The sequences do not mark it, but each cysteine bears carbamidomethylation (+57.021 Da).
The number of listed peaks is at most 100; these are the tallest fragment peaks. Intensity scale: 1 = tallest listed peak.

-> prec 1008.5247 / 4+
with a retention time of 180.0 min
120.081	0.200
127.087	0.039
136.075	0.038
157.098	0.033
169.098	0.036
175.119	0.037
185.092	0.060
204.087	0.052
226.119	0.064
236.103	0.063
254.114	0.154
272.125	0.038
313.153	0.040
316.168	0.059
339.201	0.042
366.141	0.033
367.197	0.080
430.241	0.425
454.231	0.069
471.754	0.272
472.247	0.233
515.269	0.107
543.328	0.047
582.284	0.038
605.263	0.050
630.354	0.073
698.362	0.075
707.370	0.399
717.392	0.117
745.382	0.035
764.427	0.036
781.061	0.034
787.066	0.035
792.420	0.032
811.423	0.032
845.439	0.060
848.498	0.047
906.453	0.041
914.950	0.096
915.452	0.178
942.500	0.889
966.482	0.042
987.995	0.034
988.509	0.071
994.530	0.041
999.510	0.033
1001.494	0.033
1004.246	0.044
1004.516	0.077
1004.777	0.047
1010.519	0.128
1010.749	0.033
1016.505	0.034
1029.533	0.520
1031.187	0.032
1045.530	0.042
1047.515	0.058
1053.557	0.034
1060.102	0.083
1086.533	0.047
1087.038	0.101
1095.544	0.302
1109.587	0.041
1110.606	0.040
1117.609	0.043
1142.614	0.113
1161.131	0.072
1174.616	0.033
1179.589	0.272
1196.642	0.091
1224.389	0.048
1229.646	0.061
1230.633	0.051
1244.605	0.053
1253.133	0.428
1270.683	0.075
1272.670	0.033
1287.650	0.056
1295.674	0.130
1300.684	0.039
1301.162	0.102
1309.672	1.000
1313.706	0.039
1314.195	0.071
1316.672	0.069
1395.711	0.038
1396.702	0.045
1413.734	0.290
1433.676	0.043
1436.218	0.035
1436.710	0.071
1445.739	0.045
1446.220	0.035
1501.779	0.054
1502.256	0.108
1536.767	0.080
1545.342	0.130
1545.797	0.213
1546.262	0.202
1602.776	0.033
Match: QSSSFRLLQEALEAEERGGTPAFLPSSLSPQSSLPASR
Estimated confidence: very high
Also possible: none found
PTMs: none
Chemical formula: C174H280N50O60
Precursor mass error: +7.5 ppm
Intensity explained: 66%
Species: Homo sapiens
Interpreted peaks:
  120.081 imm. F
  157.098 PS-CO internal
  169.098 PA internal
  175.119 y1
  185.092 PS internal
  226.119 PQ internal
  254.114 PSS-H2O internal
  272.125 PSS internal
  313.153 SPQ internal
  316.168 y3-NH3
  430.241 y4
  471.754 y9++
  515.269 y10++
  543.328 y5
  630.354 y6
  698.362 y14-H2O++
  707.370 y14++
  717.392 y7
  745.382 b13++
  845.439 y8
  942.500 y9
  987.995 b17++
  1004.246 precursor-NH3++++
  1016.505 b18++
  1029.533 y10
  1086.533 b20-H2O++
  1087.038 b20-NH3++
  1095.544 b20++
  1142.614 y11
  1179.589 b22++
  1229.646 y12
  1244.605 b23-NH3++
  1253.133 b23++
  1272.670 y36+++
  1301.162 b24-NH3++
  1309.672 b24++
  1316.672 y13
  1395.711 y14-H2O
  1396.702 y14-NH3
  1413.734 y14
  1436.218 b27-H2O++
  1436.710 b27-NH3++
  1501.779 b28++
  1536.767 b29-NH3++

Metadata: Species of origin: Homo sapiens. Peptides were generated by digestion with trypsin. Note that fragmentation was by HCD.